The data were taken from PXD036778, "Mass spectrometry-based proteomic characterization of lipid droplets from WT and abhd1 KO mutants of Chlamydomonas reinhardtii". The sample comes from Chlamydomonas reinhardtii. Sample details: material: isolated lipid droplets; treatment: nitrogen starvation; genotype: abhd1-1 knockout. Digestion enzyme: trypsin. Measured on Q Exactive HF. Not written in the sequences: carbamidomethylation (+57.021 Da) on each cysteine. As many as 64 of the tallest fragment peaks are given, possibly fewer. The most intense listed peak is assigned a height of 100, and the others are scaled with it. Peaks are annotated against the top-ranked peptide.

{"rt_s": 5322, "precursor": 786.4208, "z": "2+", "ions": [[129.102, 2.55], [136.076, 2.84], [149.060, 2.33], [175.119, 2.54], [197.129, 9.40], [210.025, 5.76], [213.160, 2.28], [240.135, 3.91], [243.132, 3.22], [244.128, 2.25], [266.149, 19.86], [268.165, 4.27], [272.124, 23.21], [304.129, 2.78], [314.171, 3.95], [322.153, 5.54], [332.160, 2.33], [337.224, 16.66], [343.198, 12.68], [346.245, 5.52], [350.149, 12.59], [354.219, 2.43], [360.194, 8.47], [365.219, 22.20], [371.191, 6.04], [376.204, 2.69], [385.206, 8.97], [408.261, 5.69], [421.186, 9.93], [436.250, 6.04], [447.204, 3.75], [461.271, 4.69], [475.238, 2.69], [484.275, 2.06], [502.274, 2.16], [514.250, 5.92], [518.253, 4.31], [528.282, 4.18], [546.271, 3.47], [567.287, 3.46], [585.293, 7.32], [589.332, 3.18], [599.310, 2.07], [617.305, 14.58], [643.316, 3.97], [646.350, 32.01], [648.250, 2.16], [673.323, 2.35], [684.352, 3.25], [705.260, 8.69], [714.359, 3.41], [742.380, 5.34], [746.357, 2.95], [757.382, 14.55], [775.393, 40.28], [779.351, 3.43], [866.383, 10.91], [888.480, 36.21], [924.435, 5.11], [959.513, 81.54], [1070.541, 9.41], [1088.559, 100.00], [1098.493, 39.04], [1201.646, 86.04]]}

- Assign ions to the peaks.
  1088.56 = y11; 1201.65 = y12; 959.51 = y10; 775.39 = y8; 888.48 = y9; 646.35 = y7; 272.12 = b3; 757.38 = y8-H2O; 343.20 = a4; 1070.54 = y11-H2O; 385.21 = internal-GDVL; 371.19 = b4; 346.25 = y3; 461.27 = y4; 314.17 = internal-LEA; 684.35 = b7; 243.13 = internal-LE; 589.33 = y6; 129.10 = a2; 213.16 = internal-VL; 244.13 = a3; 484.28 = b5

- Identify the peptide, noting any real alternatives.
  VGDVLEAIEGGADKAK
Probability correct: 0.99

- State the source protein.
  Uncharacterized protein (CHLRE_13g567600v5, A8HRZ4), residues 157 to 172.